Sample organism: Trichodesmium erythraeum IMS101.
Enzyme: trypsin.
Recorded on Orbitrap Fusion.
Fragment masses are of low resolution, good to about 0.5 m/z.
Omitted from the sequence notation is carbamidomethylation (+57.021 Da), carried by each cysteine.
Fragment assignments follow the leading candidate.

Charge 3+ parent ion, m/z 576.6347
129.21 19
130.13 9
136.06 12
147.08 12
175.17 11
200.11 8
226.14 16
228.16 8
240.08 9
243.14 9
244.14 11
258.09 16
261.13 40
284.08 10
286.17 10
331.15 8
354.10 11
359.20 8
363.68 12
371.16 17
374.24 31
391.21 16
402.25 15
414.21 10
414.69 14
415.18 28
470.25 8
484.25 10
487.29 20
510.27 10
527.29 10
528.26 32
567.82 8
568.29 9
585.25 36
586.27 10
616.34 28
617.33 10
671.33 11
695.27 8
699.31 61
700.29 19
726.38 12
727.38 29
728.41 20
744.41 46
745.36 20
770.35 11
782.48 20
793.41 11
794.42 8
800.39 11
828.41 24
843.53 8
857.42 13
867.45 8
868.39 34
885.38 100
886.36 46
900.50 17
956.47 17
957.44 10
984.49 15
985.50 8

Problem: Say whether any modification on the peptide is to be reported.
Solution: No modifications to list.

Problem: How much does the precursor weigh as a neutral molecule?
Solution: The neutral mass is 1726.882 Da, from (m/z − 1.00728) × 3.

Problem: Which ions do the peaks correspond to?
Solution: 885.38 = b(8), 699.31 = b(6), 744.41 = y(6), 886.36 = b(8) M+1, 261.13 = y(2), 585.25 = b(5), 528.26 = b(4), 374.24 = y(3), 727.38 = y(6)-NH3, 415.18 = b(3), 616.34 = y(5), 828.41 = b(7), 745.36 = y(6) M+1, 487.29 = y(4), 782.48 = b(14)-H2O++, 700.29 = b(6) M+1, 900.50 = y(8), 258.09 = a(2), 984.49 = b(9), 414.69 = b(7)++, 726.38 = y(6)-H2O, 147.08 = y(1), 244.14 = y(2)-NH3 or y(4)++, 671.33 = a(6), 286.17 = b(2), 617.33 = y(5) M+1, 510.27 = b(4)-H2O, 586.27 = b(5) M+1, 243.14 = y(2)-H2O, 568.29 = b(5)-NH3, 843.53 = y(7), 985.50 = b(9) M+1, 470.25 = y(4)-NH3

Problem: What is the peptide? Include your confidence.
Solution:
  REELGNEGVQEIINK: confident